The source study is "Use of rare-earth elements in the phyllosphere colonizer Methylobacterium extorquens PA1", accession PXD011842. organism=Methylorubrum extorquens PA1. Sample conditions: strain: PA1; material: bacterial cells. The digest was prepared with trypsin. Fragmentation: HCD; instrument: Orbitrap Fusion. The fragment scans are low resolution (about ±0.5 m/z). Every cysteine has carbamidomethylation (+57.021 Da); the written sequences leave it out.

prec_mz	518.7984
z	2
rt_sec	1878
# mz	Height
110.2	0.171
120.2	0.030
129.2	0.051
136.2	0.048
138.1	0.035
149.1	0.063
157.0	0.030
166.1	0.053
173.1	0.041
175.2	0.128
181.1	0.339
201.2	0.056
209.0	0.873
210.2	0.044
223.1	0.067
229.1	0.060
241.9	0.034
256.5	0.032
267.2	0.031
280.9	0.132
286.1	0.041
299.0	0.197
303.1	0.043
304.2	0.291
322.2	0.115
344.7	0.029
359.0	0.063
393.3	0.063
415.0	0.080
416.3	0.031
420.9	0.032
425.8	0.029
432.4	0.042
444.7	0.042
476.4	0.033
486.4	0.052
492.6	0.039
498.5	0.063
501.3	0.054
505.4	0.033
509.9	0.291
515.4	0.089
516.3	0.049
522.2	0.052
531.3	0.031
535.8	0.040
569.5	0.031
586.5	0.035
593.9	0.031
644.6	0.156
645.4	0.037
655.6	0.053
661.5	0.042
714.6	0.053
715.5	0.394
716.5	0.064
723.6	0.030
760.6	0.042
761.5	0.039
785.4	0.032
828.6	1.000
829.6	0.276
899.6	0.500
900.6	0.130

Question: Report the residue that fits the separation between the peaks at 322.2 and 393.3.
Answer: gap=71.1; residue=alanine (A); residue mass=71.0

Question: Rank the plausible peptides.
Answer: HALAEVLQR
Match confidence: high, 99%

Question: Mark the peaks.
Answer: 175.2 = y1, 181.1 = a2, 209.0 = b2, 304.2 = b3-H2O, 322.2 = b3, 393.3 = b4, 509.9 = p-H2O^2, 515.4 = y4, 644.6 = y5, 645.4 = y5 13C, 715.5 = y6, 828.6 = y7, 829.6 = y7 13C, 899.6 = y8, 900.6 = y8 13C

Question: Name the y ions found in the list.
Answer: y1, y4, y5, y6, y7 and y8.